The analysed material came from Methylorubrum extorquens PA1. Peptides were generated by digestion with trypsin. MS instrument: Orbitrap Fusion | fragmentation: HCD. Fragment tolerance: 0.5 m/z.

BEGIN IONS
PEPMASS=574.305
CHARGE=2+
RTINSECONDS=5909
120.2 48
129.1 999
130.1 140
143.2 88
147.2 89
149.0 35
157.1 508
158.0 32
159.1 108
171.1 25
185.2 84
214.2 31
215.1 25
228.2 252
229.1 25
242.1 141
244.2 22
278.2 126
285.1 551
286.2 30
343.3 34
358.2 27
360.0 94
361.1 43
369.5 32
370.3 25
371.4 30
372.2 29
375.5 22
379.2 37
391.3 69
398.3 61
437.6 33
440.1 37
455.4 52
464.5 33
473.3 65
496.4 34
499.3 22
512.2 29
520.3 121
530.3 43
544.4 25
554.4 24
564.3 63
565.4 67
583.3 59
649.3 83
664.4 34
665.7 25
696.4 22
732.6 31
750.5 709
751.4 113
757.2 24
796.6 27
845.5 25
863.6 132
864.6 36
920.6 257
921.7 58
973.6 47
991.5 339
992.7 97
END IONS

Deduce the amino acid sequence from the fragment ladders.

Precursor at m/z 574.305 and 2+, hence neutral mass 1146.595 Da.

Stepping through the y ions from the C-terminus, beginning from water plus a proton (19.018):
y1 147.2: +128.2 = K/Q
y2 278.2: +131.0 = M
y3 391.3: +113.1 = L/I
y4 520.3: +129.0 = E
y5 649.3: +129.0 = E
y6 750.5: +101.2 = T
y7 863.6: +113.1 = L/I
y8 920.6: +57.0 = G
y9 991.5: +70.9 = A
End of the y ladder to MH+: 156.1 = possibly R, or G + V (order not shown)

Series: b; read from: N-terminus; start: a proton (1.007):
b? 157.1: +156.1 = possibly R, or G + V (order not shown)
b? 228.2: +71.1 = A
b? 285.1: +56.9 = G
b? 398.3: +113.2 = L/I
b? 499.3: +101.0 = T

So far the sequence reads [156.1]AGLTEELM(K/Q), with masses in place of the unread parts. Mass does not tell L from I, so L stands for either.

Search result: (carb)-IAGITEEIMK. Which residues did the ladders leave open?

Gap 156.1 -> (carb)-I (156.090)
The peptide's calculated mass is 1146.595 Da.

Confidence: high, 90%
Peak annotations:
147.2	y1
278.2	y2
391.3	y3
520.3	y4
649.3	y5
750.5	y6
863.6	y7
920.6	y8
991.5	y9
157.1	b1
228.2	b2
285.1	b3
398.3	b4
499.3	b5
845.5	y7-H2O
129.1	a1
565.4	prec-H2O(2+)
751.4	y6 M+1
864.6	y7 M+1
921.7	y8 M+1
992.7	y9 M+1